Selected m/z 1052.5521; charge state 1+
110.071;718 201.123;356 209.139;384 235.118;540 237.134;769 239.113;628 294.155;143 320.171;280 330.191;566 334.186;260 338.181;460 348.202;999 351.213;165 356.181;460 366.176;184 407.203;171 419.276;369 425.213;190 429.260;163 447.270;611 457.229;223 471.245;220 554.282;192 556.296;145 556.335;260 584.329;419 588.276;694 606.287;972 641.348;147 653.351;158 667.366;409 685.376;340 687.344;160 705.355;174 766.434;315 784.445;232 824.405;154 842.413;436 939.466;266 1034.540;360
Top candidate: LPHVHTVSY (confident)
Modifications: none
Elemental formula: C49H73N13O13
Theoretical neutral mass: 1051.5451 Da
Mass error: -0.2 ppm
Matched intensity: 83%
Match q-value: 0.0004
From protein: Tripeptidyl-peptidase 1 (TPP1, O14773)
Precursor neutral mass: 1051.545 Da
Assigned peaks: y5 at 606.29; y6 at 705.36; y7 at 842.41; y8 at 939.47; b3 at 348.20; b4 at 447.27; b5 at 584.33; b6 at 685.38; b7 at 784.45; y5-H2O at 588.28; y6-H2O at 687.34; y7-H2O at 824.41; b4-H2O at 429.26; b6-H2O at 667.37; b7-H2O at 766.43; a4 at 419.28; a5 at 556.34; p-H2O at 1034.54; int TV at 201.12; int HV-CO at 209.14; int PH at 235.12; int HV at 237.13; int HT at 239.11; int VHT-H2O at 320.17; int PHV at 334.19; int VHT at 338.18; int HTVS at 425.21; int PHVH at 471.25; immonium H at 110.07

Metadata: The workflow contained no protease digestion step. MS/MS acquired on Orbitrap Fusion Lumos.